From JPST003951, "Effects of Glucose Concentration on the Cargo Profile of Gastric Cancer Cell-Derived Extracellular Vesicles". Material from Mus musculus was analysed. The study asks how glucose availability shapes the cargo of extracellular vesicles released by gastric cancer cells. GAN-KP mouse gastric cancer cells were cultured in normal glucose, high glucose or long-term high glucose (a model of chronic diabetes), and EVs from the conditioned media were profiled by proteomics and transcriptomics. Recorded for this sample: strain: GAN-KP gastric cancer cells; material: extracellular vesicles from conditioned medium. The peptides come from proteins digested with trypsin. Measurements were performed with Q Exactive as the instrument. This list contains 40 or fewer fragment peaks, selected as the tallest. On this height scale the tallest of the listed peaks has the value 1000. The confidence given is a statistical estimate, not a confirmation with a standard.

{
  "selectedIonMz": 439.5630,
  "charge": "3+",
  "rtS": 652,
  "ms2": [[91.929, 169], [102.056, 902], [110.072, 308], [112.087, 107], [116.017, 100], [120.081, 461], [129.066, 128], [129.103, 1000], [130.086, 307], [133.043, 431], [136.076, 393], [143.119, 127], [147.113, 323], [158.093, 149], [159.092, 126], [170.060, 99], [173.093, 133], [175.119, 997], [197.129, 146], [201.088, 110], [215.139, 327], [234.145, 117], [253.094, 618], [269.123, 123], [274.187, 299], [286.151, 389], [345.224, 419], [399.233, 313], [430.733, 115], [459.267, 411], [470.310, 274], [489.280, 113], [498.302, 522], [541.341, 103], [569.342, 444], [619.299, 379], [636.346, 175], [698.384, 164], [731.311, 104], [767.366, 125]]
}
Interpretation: ERIVAEC(cam)NAVR (near certain, 99%)
Modifications: carbamidomethylation on C7 | Molecular formula: C53H93N19O18S | Theoretical neutral mass: 1315.6667 Da | Mass error: +0.4 ppm | Matched intensity: 56% | Bonds covered: 9 of 10 | Neutral mass: 1315.667 Da | Residues the ladder does not order: E1-R2
Interpreted peaks: 175.119 y1, 102.056 a1, 498.302 b4, 569.342 b5, 133.043 imm C(cam), 345.224 y3, 459.267 y4, 286.151 b2, 619.299 y5, 399.233 b3, 274.187 y2, 470.310 a4, 698.384 b6, 158.093 y1-NH3, 173.093 int(AE-CO), 269.123 b2-NH3, 201.088 int(AE), 112.087 imm R-NH3, 731.311 y6-NH3, 541.341 a5